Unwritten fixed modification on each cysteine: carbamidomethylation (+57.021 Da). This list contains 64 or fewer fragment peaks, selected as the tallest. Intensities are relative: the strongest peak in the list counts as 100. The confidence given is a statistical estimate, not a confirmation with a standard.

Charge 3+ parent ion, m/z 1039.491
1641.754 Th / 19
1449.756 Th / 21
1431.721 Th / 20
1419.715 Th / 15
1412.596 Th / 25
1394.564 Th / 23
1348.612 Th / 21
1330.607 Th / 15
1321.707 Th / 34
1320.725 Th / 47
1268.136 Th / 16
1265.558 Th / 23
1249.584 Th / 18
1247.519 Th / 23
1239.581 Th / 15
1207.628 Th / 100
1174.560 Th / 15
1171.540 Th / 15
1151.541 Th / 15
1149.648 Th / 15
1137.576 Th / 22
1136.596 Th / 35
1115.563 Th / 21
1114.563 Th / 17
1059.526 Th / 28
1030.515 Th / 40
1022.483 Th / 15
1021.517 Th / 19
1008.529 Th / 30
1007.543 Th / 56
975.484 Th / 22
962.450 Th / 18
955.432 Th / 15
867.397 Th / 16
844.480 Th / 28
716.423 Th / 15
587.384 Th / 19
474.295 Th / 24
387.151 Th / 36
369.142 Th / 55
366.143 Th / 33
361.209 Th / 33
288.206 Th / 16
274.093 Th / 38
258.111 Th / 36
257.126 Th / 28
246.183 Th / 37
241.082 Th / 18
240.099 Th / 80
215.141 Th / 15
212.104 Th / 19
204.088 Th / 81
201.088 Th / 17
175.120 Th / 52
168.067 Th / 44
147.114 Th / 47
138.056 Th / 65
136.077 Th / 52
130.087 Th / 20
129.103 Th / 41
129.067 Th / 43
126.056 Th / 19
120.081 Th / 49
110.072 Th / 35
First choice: EQEMTEM(+15.99)RDVM(+15.99)QQQLAEYQELLDVK, probability 65% / EQEM(+15.99)TEMRDVM(+15.99)QQQLAEYQELLDVK, probability 25%
These differ only in where the modification sits.
Taxon: Homo sapiens
Observed mass: 3115.451 Da
Explained peaks, assuming the first: 147.11 y1 +K; 246.18 y2 +V; 361.21 y3 +D; 474.30 y4 +L; 587.38 y5 +L; 716.42 y6 +E; 844.48 y7 +Q; 1007.54 y8 +Y; 1136.60 y9 +E; 1207.63 y10 +A; 1320.73 y11 +L; 1249.58 y20^2; 258.11 b2 +EQ; 387.15 b3 +E; 955.43 b15^2; 1265.56 b20^2; 129.10 y1-H2O; 130.09 y1-NH3; 1431.72 y12-NH3; 240.10 b2-H2O; 241.08 b2-NH3; 369.14 b3-H2O; 1247.52 b10-H2O; 1394.56 b11-H2O; 201.09 internal-AE; 257.13 internal-QQ; 136.08 imm. Y

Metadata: The sample was obtained from Homo sapiens. The sample: material: integrin adhesion complexes from keratinocytes; time: 72 h culture; extract: DTBP-crosslinked integrin adhesion complex isolation, in-gel trypsin digestion. Digestion: trypsin. The spectra were recorded on Q Exactive HF.